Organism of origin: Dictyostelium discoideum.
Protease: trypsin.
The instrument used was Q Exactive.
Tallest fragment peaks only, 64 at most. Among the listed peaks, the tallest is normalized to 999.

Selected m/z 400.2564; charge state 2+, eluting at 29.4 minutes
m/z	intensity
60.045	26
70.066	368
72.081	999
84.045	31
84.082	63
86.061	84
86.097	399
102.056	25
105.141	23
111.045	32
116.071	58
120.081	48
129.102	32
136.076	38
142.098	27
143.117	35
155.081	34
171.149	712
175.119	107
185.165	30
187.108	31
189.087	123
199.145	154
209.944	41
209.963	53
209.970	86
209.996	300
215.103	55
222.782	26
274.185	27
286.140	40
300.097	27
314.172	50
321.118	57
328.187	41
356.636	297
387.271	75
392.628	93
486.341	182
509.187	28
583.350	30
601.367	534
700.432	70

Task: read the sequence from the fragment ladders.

At charge 2+, a precursor m/z of 400.2564 gives a neutral mass of 798.498 Da.

y ladder from the C-terminus, baseline water + proton = 19.018:
y1 175.119: +156.101 = R
y2 274.185: +99.066 = V
y3 387.271: +113.086 = L/I
y4 486.341: +99.070 = V
y5 601.367: +115.026 = D
y6 700.432: +99.065 = V
End of the y ladder to MH+: 99.07 = V

b series, N-terminal residue first, counted from a proton (1.007):
b2 199.145: +198.138 = tentatively V + V
b3 314.172: +115.027 = D

Peptide: VVDVIVR | calculated mass: 798.496 Da. The steps do not tell L from I, so the letters chosen there are not shown by the ladders.

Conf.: 99%
Peak labels:
mz,ion
72.081,imm V
86.097,imm L/I
171.149,a2
175.119,y1
187.108,internal VD-CO
199.145,b2
215.103,internal VD
274.185,y2
314.172,b3
328.187,internal DVI
387.271,y3
486.341,y4
601.367,y5
700.432,y6